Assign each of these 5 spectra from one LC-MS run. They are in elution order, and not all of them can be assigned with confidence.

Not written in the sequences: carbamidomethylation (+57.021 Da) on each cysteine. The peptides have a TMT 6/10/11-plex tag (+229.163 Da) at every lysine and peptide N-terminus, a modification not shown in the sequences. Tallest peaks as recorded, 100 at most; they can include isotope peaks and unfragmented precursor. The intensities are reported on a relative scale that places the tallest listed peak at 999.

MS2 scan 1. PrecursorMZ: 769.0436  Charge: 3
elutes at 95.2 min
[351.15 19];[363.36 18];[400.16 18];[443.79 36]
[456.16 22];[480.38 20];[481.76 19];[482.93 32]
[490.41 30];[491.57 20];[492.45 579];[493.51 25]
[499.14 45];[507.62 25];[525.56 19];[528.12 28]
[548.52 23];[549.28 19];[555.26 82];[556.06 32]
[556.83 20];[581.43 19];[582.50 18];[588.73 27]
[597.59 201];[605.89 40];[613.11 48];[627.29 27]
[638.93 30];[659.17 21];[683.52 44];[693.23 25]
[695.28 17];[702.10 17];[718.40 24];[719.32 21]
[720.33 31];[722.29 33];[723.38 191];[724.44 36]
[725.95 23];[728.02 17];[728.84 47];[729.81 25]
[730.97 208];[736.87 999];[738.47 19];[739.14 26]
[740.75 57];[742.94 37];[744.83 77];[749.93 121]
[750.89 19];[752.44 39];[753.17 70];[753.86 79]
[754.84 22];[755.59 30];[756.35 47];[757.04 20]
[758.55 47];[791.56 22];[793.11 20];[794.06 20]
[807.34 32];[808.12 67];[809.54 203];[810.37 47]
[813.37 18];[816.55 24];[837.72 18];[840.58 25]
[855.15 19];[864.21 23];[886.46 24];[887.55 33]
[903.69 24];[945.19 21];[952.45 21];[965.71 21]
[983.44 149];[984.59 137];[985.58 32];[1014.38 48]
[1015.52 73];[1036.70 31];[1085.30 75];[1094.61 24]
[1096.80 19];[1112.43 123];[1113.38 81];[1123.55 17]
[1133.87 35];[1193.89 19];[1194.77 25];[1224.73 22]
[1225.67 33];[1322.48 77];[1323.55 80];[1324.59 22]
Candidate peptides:
1. SLSQS[Phospho]QGDPLPPAHTGTFR (confidence 0.65)
2. SLS[Phospho]QSQGDPLPPAHTGTFR (confidence 0.10)
3. S[Phospho]LSQSQGDPLPPAHTGTFR (confidence 0.10)
Fragment ions, taking the likeliest candidate: 492.45 is y9++, 597.59 is y11++, 627.29 is b4-H2O, 718.40 is y6, 736.87 is precursor-H3PO4+++, 749.93 is b12-H2O++, 983.44 is y9, 1014.38 is b8-H3PO4, 1112.43 is b8, 1113.38 is b8 13C, 1322.48 is b10, 1323.55 is b10 13C

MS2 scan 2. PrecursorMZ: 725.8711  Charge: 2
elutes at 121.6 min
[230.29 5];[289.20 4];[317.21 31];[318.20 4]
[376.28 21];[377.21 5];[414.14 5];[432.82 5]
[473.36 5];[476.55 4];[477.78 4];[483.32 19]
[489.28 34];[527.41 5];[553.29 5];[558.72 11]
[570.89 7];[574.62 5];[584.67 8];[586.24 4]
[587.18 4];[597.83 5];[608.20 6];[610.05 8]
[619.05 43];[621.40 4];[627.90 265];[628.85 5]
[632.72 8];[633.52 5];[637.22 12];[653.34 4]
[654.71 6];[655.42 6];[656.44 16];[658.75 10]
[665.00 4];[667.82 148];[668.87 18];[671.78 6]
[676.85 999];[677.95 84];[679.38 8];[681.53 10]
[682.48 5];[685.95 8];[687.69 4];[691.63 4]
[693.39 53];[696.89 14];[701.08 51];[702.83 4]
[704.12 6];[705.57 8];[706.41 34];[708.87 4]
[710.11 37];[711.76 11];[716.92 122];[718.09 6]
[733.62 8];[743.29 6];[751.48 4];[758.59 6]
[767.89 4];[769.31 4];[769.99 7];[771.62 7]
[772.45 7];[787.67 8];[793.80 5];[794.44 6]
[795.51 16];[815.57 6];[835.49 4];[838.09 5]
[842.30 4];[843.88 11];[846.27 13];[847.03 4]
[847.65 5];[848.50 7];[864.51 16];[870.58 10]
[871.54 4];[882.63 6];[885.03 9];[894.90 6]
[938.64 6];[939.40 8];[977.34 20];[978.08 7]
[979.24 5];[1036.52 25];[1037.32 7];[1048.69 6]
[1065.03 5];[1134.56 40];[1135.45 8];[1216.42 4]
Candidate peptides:
1. SPS[Phospho]TIS[Phospho]LK (confidence 0.80)
2. SPST[Phospho]IS[Phospho]LK (confidence 0.15)
Fragment ions, taking the likeliest candidate: 317.21 is b1, 376.28 is y1, 377.21 is y1 13C, 483.32 is b3-H3PO4, 489.28 is y2, 676.85 is precursor-H3PO4++, 716.92 is precursor-H2O++, 977.34 is b7-H3PO4, 1036.52 is y7-H3PO4, 1037.32 is y7-H3PO4 13C, 1134.56 is y7, 1135.45 is y7 13C

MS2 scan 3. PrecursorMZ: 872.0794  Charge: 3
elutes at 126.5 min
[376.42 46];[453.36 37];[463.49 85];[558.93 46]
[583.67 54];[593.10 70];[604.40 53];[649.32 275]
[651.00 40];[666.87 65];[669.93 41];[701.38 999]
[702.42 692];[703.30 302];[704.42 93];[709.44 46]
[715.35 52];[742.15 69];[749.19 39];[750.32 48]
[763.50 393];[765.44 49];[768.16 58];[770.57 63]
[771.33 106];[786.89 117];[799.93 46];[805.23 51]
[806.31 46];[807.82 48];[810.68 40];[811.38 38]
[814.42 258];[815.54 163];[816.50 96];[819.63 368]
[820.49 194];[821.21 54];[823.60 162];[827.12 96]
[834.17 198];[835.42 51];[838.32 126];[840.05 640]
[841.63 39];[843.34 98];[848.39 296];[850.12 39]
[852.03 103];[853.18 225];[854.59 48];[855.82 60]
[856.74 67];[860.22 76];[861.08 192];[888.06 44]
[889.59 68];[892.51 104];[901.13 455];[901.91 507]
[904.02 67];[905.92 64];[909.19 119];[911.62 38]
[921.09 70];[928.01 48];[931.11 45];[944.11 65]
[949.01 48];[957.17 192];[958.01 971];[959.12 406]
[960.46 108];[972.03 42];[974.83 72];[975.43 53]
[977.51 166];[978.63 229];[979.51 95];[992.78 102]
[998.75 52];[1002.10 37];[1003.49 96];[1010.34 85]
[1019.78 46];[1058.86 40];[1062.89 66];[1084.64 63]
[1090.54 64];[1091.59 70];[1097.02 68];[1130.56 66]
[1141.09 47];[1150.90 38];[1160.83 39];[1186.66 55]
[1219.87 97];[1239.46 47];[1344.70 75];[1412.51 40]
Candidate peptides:
1. HSSATESADS[Phospho]IEIYIPEAQTR (confidence 0.95)
Fragment ions: 604.40 is y5, 649.32 is b11-H3PO4++, 666.87 is y11++, 701.38 is y6, 750.32 is y12++, 770.57 is b13-H3PO4++, 814.42 is y7, 815.54 is y7 13C, 819.63 is b13++, 843.34 is y14++, 852.03 is b14-H3PO4++, 901.13 is b14++, 957.17 is b16-H3PO4++, 960.46 is y8-NH3, 977.51 is y8, 1002.10 is y17++, 1090.54 is y9

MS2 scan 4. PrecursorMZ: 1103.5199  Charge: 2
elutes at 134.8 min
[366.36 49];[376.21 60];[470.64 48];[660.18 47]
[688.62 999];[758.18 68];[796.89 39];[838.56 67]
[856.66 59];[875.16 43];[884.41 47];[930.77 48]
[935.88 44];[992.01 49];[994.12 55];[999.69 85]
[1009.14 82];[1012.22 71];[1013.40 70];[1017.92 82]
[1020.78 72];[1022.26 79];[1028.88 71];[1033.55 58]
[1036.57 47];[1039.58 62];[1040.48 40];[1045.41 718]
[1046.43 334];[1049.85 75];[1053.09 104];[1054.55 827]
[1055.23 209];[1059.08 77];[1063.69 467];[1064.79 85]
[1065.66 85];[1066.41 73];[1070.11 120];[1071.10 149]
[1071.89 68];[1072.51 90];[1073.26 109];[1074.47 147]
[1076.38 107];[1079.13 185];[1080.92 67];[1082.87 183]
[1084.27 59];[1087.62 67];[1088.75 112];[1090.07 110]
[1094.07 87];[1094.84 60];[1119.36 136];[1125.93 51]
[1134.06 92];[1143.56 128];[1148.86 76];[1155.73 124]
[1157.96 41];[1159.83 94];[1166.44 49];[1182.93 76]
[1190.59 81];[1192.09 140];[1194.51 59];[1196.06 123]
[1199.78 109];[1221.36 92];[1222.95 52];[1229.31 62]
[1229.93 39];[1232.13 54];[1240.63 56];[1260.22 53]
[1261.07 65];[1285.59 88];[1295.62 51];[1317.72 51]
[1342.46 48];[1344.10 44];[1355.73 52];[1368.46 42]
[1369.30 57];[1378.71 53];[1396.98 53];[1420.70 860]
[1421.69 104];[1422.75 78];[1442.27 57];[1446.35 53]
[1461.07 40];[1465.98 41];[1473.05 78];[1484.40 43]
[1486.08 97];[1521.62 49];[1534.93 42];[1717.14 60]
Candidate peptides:
1. GACST[Phospho]PEMPQFESVK (confidence 0.50)
2. GACS[Phospho]TPEMPQFESVK (confidence 0.40)
Fragment ions, taking the likeliest candidate: 376.21 is y1, 688.62 is b5-H3PO4, 838.56 is y5, 1045.41 is b8-H3PO4, 1046.43 is b8-H3PO4 13C, 1054.55 is precursor-H3PO4++, 1063.69 is y7, 1064.79 is y7 13C, 1143.56 is b8, 1240.63 is b9, 1420.70 is y10, 1421.69 is y10 13C

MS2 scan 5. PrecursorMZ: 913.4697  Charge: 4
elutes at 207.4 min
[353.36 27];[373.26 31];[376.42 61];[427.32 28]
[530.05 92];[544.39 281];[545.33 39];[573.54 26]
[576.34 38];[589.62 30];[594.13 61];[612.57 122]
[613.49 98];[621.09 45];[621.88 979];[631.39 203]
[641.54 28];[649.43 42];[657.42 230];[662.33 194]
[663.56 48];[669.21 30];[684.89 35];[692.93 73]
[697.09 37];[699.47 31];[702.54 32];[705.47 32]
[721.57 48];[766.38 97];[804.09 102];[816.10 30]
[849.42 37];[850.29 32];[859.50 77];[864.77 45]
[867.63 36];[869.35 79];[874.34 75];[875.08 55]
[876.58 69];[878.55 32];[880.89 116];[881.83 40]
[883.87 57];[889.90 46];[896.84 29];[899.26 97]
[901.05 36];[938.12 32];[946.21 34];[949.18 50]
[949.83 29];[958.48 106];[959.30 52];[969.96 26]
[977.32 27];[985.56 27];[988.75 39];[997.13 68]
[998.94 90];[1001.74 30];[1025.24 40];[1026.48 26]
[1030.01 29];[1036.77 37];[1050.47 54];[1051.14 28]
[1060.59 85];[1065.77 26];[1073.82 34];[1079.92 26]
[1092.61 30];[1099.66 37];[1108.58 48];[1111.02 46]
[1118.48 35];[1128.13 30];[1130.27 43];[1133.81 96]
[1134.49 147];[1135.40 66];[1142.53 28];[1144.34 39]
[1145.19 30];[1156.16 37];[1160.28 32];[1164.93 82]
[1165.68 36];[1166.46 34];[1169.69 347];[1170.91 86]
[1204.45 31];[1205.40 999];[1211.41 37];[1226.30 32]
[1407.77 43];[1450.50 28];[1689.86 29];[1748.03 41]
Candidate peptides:
1. GASPVPESS[Phospho]LTADLLSVDAFAAPSPASTASPAK (confidence 0.30)
2. GASPVPES[Phospho]SLTADLLSVDAFAAPSPASTASPAK (confidence 0.30)
3. GASPVPESSLTADLLS[Phospho]VDAFAAPSPASTASPAK (confidence 0.15)
4. GASPVPESSLT[Phospho]ADLLSVDAFAAPSPASTASPAK (confidence 0.15)
Fragment ions, taking the likeliest candidate: 376.42 is y1, 427.32 is b3-H2O, 530.05 is y9++, 544.39 is y3, 545.33 is y3 13C, 621.88 is y11++, 631.39 is y4, 641.54 is b5, 657.42 is y12++, 702.54 is y5, 766.38 is y14++, 849.42 is b7-H2O, 859.50 is y16++, 867.63 is b7, 958.48 is b17-H2O++, 1060.59 is b19++, 1065.77 is y20++, 1134.49 is b20++, 1156.16 is b22-H3PO4++, 1169.69 is b21++, 1205.40 is b22++, 1748.03 is b15

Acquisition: The material is from Mus musculus. Sample details: material: striatum; treatment: L-DOPA; extract: phosphopeptide enrichment (Fe-NTA). Proteolysis: trypsin. MS/MS on Orbitrap Fusion, fragmentation by CID. Fragment tolerance: 0.5 m/z.